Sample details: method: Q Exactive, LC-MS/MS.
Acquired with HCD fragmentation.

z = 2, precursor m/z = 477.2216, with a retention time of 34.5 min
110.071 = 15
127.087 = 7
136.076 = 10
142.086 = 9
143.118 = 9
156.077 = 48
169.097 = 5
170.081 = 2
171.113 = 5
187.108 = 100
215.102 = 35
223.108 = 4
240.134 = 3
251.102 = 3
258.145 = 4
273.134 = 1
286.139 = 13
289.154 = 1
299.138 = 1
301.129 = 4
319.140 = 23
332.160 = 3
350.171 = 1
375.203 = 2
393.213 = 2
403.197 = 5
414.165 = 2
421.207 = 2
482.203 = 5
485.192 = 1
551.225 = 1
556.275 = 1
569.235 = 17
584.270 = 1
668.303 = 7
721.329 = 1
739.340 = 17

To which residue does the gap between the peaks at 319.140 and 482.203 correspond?
Peak-to-peak difference 163.063; matches tyrosine (Y), residue mass 163.063.

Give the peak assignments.
y1 at 156.08, y2 at 319.14, y3 at 482.20, y4 at 569.24, y5 at 668.30, y6 at 739.34, b2 at 215.10, b3 at 286.14, y2-18 at 301.13, y4-18 at 551.23, y6-18 at 721.33, a2 at 187.11, a3 at 258.15, internal VA-28 at 143.12, internal VA at 171.11, internal SY-28 at 223.11, internal SY at 251.10, internal VSY-18 at 332.16, internal VSY at 350.17, internal SYY at 414.17, internal AVSY at 421.21, immonium H at 110.07, immonium Y at 136.08

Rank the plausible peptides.
#1 DVAVSYYH	confident

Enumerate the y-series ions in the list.
y1, y2, y3, y4, y5 and y6.

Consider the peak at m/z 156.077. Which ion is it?
It is y1 at m/z 156.077: the last residue (H), charge 1+.